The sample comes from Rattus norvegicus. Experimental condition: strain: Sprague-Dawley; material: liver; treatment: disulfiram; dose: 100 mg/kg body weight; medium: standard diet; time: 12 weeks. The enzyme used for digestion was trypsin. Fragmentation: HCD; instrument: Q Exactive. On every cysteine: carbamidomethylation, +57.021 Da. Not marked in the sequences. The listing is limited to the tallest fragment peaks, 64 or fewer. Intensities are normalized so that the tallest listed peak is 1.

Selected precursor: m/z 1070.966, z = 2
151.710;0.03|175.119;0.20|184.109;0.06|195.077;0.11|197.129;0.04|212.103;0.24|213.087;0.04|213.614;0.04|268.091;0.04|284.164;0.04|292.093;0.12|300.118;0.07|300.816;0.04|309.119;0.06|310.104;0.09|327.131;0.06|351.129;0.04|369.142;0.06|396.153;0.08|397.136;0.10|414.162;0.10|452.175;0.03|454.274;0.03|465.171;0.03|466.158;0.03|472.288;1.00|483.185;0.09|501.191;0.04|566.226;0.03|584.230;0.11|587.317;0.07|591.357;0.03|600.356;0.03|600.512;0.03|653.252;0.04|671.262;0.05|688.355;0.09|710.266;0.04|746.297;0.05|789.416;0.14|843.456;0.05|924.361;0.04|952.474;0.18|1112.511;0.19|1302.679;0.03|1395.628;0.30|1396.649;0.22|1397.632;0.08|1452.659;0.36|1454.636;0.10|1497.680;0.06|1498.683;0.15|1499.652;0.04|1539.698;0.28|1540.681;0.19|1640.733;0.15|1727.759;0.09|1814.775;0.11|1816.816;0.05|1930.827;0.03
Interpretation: NPDSSTSGPWCYTTDPTVR
Reliability: 0.99
Calculated monoisotopic mass: 2139.9167 Da; Matched intensity: 72%; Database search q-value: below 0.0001; Source protein: Prothrombin (F2, P18292); Precursor neutral mass: 2139.917 Da; Order not shown by the fragments: N1-P2, P9-W10, P16-V18
Fragment assignments:
y1 +R 175.119
y4 +PTV 472.288
y5 +D 587.317
y6 +T 688.355
y7 +T 789.416
y8 +Y 952.474
y9 +C 1112.511
y11 +PW 1395.628
y12 +G 1452.659
y13 +S 1539.698
y14 +T 1640.733
y15 +S 1727.759
y16 +S 1814.775
b2 +NP 212.103
b3 +D 327.131
b4 +S 414.162
b5 +S 501.191
b8 +TSG 746.297
y4-H2O 454.274
b2-NH3 195.077
b3-H2O 309.119
b3-NH3 310.104
b4-H2O 396.153
b4-NH3 397.136
b5-H2O 483.185
b6-H2O 584.230
b7-H2O 671.262
a2 184.109
int. PD 213.087
int. PDS 300.118